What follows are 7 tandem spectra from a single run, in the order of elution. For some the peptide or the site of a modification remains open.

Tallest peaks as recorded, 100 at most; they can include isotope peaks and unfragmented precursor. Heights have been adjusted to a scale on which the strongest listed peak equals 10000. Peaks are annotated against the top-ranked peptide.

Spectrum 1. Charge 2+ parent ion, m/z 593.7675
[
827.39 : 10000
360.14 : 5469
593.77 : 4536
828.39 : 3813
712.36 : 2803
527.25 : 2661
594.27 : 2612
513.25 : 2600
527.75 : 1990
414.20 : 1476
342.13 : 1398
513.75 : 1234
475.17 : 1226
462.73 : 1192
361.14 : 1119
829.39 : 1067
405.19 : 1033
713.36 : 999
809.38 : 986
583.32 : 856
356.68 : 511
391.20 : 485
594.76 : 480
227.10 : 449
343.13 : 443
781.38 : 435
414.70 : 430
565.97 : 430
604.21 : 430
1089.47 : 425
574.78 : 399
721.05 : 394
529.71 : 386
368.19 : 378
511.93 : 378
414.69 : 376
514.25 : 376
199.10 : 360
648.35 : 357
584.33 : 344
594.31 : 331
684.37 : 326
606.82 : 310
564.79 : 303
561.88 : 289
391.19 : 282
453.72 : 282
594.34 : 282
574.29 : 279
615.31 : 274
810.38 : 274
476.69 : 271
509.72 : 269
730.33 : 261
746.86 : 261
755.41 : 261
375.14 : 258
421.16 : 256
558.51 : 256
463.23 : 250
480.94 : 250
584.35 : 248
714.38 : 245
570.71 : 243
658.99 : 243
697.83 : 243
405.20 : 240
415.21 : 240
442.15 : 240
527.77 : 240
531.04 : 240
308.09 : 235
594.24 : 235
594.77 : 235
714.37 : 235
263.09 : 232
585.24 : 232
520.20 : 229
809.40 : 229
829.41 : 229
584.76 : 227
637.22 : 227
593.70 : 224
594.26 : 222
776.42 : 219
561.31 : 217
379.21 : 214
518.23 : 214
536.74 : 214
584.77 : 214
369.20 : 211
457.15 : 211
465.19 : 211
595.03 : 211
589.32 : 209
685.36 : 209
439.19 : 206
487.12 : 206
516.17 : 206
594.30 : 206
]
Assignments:
mz,ion
360.14,y3+
475.17,y4+
604.21,y5+
1089.47,y9+
583.32,b5+
712.36,b6+
356.68,b6++
827.39,b7+
414.20,b7++
462.73,b8++
527.25,b9++
342.13,y3-H2O+
457.15,y4-H2O+
809.38,b7-H2O+
405.19,b7-H2O++
453.72,b8-H2O++
684.37,a6+
584.76,parent-H2O++
593.77,parent++
227.10,internal PE
343.13,y3-H2O+ isotope
361.14,y3+ isotope
414.70,b7++ isotope
463.23,b8++ isotope
527.75,b9++ isotope
594.27,parent++ isotope
713.36,b6+ isotope
714.37,b6+ 2nd isotope
810.38,b7-H2O+ isotope
828.39,b7+ isotope
829.39,b7+ 2nd isotope
Top hit: PSREIEDPED
Certainty: fairly high
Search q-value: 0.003
Protein match: Calnexin (Canx, P35564)
Taxon: Mus musculus

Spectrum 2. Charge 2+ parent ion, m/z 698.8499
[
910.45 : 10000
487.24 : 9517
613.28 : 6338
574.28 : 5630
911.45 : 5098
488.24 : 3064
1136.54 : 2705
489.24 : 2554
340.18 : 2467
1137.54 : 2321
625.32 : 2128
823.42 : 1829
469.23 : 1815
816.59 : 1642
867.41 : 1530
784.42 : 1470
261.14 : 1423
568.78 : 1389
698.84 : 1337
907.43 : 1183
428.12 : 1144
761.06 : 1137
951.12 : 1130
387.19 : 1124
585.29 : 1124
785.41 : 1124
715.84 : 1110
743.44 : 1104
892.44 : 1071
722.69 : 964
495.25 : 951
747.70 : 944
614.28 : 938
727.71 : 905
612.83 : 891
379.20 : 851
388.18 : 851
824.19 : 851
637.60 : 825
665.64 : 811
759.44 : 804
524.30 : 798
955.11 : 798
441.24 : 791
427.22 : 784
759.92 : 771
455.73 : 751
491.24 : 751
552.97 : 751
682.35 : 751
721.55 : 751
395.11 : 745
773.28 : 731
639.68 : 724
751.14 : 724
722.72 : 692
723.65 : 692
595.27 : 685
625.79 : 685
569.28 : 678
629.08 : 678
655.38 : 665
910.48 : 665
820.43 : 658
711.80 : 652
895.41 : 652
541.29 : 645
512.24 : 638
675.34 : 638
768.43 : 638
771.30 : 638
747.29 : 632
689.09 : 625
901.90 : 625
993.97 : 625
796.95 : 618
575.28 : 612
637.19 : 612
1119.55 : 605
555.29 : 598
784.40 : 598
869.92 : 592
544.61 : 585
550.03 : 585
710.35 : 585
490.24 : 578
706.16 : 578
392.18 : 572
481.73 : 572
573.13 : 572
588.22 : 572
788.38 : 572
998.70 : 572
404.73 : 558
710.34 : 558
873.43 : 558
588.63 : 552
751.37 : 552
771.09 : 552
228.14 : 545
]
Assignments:
mz,ion
261.14,y2+
487.24,y4+
574.28,y5+
784.40,y7+
387.19,b3+
613.28,b5+
710.34,b6+
823.42,b7+
910.45,b8+
455.73,b8++
1136.54,b10+
568.78,b10++
625.32,b11++
469.23,y4-H2O+
595.27,b5-H2O+
892.44,b8-H2O+
495.25,b9-H2O++
585.29,a5+
698.84,parent++
340.18,internal EPL
488.24,y4+ isotope
569.28,b10++ isotope
575.28,y5+ isotope
614.28,b5+ isotope
911.45,b8+ isotope
1137.54,b10+ isotope
Top hit: KEEPEPLSPELE
Certainty: fairly high
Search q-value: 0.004
Protein match: Probable thioesterase PNKD (Pnkd, Q69ZP3)
Taxon: Mus musculus

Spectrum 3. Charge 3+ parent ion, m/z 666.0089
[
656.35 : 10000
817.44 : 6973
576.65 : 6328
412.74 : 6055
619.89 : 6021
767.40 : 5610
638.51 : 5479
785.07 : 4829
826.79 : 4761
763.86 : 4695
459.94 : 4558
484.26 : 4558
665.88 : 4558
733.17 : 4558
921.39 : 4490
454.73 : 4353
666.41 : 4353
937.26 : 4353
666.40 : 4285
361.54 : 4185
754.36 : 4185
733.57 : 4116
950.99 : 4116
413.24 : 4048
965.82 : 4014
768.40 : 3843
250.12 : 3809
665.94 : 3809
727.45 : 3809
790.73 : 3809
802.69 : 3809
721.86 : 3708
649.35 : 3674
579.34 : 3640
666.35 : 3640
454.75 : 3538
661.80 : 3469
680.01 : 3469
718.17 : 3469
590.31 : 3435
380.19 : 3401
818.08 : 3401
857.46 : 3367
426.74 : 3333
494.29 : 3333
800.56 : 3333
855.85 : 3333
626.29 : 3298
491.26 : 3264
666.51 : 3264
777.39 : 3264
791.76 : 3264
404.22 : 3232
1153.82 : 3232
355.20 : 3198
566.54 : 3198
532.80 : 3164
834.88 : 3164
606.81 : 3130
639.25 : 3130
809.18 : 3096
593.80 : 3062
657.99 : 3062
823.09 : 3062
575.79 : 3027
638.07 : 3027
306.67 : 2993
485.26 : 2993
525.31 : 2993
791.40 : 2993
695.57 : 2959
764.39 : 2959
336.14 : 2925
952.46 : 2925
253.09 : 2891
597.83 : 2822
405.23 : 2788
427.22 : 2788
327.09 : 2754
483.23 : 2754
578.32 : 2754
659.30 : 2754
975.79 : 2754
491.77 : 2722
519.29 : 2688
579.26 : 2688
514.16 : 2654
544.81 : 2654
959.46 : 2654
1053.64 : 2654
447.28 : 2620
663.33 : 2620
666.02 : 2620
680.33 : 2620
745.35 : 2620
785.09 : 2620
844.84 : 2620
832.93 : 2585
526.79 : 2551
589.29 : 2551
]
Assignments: -
Top hit: no reliable match

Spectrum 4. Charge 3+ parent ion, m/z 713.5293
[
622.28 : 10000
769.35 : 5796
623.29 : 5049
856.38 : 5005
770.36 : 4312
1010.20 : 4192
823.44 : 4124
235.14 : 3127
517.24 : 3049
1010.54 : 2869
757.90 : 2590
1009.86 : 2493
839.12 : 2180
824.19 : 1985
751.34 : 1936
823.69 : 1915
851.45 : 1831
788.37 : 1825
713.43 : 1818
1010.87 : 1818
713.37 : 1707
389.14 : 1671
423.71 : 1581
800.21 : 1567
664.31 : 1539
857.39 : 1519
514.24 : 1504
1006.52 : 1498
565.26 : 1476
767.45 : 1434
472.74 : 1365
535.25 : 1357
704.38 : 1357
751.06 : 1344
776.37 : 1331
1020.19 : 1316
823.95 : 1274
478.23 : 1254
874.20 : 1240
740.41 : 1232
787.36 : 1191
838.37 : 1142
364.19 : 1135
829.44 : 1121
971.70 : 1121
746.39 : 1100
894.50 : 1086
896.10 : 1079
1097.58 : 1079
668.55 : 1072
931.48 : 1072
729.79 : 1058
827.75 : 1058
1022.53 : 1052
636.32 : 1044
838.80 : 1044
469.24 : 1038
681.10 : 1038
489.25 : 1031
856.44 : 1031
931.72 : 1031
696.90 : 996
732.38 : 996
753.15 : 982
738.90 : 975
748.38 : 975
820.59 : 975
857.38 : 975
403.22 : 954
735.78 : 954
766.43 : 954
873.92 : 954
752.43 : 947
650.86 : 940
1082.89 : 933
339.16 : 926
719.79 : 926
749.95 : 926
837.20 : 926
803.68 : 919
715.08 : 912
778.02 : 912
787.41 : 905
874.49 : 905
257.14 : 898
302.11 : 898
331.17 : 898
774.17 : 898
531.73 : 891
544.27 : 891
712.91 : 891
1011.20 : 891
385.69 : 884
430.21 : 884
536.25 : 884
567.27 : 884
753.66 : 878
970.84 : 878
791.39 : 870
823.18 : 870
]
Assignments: -
Top hit: no peptide assigned

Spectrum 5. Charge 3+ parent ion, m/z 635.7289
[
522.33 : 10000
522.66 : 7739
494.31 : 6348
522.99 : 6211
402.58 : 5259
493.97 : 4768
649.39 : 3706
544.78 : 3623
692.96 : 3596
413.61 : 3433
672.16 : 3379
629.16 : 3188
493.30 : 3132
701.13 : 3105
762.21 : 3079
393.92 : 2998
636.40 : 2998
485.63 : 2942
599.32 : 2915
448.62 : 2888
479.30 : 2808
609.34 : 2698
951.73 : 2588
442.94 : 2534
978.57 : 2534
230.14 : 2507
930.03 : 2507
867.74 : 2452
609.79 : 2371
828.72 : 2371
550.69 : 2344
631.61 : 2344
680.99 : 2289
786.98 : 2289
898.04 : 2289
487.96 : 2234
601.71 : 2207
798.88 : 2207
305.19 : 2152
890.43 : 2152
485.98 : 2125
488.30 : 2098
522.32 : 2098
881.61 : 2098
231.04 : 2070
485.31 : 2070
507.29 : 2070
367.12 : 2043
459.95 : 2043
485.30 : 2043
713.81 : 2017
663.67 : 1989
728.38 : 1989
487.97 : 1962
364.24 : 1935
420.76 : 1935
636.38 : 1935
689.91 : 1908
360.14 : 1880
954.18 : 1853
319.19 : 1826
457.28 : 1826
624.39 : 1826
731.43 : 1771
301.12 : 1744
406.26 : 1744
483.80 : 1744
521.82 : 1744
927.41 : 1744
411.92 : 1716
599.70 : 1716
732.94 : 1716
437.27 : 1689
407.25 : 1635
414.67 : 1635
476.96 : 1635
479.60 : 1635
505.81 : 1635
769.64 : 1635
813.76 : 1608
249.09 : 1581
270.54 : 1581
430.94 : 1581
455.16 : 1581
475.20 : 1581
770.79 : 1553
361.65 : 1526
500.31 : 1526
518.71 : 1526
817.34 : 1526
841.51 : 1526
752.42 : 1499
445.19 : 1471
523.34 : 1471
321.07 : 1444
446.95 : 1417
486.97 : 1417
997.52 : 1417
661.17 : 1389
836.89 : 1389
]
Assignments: -
Top hit: none found

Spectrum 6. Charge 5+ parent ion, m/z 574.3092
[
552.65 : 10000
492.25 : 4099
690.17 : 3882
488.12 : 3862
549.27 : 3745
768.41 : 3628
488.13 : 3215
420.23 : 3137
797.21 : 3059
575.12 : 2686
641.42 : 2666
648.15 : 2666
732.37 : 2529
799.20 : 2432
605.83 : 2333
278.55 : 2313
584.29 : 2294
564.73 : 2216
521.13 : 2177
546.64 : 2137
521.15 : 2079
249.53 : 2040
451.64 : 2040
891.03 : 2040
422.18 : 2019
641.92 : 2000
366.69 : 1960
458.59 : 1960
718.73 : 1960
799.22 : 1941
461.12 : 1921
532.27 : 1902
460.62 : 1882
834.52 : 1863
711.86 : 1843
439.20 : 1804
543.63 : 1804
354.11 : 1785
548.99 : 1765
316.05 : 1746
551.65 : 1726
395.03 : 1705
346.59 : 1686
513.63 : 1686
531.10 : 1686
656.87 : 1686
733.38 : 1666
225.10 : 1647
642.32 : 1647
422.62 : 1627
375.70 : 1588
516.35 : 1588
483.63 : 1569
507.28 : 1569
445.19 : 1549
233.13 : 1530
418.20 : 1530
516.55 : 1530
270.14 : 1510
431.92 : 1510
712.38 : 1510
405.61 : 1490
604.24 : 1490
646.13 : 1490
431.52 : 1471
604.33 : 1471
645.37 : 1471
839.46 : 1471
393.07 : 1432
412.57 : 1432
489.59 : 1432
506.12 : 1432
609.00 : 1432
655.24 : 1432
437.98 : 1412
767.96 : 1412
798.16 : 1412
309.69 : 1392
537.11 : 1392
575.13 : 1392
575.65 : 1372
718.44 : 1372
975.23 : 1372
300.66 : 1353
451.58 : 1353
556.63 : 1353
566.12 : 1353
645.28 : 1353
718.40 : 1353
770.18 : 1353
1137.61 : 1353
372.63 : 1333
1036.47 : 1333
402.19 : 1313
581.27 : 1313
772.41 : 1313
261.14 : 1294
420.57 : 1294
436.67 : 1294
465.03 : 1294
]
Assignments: -
Top hit: unknown

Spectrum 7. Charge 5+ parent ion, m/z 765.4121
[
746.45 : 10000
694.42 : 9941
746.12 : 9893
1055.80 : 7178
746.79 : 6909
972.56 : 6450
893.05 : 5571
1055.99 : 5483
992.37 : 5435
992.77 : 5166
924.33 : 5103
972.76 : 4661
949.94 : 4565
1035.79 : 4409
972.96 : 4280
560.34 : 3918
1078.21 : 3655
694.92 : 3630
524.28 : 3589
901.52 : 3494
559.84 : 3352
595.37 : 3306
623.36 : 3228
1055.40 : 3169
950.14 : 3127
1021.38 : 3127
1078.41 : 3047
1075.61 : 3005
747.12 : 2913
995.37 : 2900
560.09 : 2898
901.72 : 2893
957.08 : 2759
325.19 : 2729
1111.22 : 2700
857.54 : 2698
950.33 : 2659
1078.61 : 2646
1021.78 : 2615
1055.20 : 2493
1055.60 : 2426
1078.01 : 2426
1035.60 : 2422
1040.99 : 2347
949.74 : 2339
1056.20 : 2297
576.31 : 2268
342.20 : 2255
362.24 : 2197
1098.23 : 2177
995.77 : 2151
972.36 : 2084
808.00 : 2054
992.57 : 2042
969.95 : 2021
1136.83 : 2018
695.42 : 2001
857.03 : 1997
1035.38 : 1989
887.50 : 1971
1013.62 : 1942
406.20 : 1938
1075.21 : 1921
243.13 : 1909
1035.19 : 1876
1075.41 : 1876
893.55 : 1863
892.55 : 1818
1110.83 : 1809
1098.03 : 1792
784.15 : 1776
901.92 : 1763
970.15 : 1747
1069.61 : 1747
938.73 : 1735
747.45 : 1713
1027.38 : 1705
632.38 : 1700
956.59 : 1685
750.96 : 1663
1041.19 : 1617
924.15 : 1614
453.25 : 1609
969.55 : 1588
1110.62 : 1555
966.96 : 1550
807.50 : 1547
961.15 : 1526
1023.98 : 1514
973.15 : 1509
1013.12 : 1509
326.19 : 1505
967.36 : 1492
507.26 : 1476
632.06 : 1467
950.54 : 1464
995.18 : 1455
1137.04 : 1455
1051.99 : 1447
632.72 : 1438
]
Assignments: -
Top hit: unassigned

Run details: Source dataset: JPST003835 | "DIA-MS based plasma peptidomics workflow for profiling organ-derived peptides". This sample is of Mus musculus origin. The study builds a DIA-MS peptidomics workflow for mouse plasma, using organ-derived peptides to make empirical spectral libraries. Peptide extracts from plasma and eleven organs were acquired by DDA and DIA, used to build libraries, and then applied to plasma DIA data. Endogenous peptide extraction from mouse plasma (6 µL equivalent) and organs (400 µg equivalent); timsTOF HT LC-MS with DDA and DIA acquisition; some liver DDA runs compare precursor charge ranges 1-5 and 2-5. Sample details: material: kidney; extract: endogenous peptide extract. Keep in mind that nobody digested this sample with a protease before measuring it. MS used: timsTOF HT.